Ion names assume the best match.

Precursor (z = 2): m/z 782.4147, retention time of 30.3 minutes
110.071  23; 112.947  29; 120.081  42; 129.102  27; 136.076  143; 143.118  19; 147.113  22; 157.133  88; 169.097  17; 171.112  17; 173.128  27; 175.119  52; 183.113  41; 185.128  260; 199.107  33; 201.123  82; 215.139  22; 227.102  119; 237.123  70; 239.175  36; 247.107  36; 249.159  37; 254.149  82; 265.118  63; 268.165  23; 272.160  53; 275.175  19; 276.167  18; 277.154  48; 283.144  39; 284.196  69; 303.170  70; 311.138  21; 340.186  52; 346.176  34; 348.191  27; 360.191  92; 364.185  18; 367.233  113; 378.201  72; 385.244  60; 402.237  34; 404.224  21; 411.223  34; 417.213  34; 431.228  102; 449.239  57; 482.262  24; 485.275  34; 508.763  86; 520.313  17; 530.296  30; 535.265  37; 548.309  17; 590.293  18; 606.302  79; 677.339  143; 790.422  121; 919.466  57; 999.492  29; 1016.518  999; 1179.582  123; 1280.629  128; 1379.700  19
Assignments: immonium Y 136.08, int. AV-28 143.12, a2 157.13, int. AV 171.11, int. VT-28 173.13, y1 175.12, int. VT-18 183.11, b2 185.13, int. PE-28 199.11, int. VT 201.12, int. PE 227.10, int. TY-28 237.12, int. TY-18 247.11, int. AVT-18 254.15, int. TY 265.12, int. AVT 272.16, y2 276.17, b3 284.20, int. PEI 340.19, int. VTY-18 346.18, int. VTY 364.19, b4-18 367.23, b4 385.24, y3 404.22, int. PEIA 411.22, int. PEIAA 482.26, y9^2 508.76, a5 520.31, b5-18 530.30, y4 535.27, b5 548.31, y10^2 590.29, y5 606.30, y6 677.34, y7 790.42, y8 919.47, y9-17 999.49, y9 1016.52, y10 1179.58, y11 1280.63, y12 1379.70
Plausible peptides:
#1 LAVTYPEIAAMQTR (very strong)
Theoretical neutral mass: 1562.8127 Da; Precursor mass error: +1.4 ppm; Intensity explained: 79%; Bond coverage: 12 of 13; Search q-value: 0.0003

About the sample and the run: enzyme=trypsin. The fragmentation method was HCD, and the measurements were made on Q Exactive.